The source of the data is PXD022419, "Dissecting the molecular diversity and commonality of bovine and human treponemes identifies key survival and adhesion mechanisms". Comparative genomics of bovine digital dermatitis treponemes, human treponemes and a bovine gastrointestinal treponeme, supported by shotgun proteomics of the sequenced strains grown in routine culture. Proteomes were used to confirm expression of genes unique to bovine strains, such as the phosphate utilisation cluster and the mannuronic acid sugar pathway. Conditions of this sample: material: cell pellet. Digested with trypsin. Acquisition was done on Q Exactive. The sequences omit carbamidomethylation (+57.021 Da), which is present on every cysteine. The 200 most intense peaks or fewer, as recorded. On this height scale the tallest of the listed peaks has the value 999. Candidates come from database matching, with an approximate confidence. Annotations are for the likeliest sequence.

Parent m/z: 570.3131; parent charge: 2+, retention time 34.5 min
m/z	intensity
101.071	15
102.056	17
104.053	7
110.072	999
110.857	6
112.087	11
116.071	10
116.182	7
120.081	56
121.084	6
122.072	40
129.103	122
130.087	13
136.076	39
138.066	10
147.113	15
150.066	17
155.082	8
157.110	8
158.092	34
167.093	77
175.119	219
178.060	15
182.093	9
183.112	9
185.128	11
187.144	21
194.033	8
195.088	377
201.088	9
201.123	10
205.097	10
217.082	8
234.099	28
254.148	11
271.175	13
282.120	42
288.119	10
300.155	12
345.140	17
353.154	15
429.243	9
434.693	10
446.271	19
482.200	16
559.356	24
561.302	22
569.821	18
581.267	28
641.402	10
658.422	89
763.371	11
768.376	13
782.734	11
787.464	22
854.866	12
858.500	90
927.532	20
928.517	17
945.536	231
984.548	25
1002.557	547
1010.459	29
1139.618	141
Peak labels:
y1 +R	175.119
y4 +SAI	446.271
y5 +L	559.356
y6 +V	658.422
y7 +E	787.464
y8 +A	858.500
y9 +S	945.536
y10 +G	1002.557
b2 +HG	195.088
b3 +S	282.120
b4 +A	353.154
b5 +E	482.200
b6 +V	581.267
y1-H2O	157.110
y1-NH3	158.092
y2-NH3	271.175
y4-NH3	429.243
y6-NH3	641.402
y9-H2O	927.532
y9-NH3	928.517
y10-H2O	984.548
b8-H2O	763.371
a2	167.093
precursor-H2O^2	561.302
precursor	1139.618
internal-LS-H2O	183.112
internal-AI	185.128
internal-AE	201.088
internal-LS	201.123
internal-SAE	288.119
internal-AEV	300.155
internal-GSAE	345.140
imm E	102.056
imm H	110.072
imm R-NH3	112.087
Peptide matches:
1. HGSAEVLSAIR | 98%
Chemical formula: C48H82N16O16 | Calculated mass: 1138.6095 Da | Precursor error: +1.9 ppm | Share of listed intensity explained: 85% | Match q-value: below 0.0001 | Measured neutral mass: 1138.612 Da | Order not shown by the fragments: S8-I10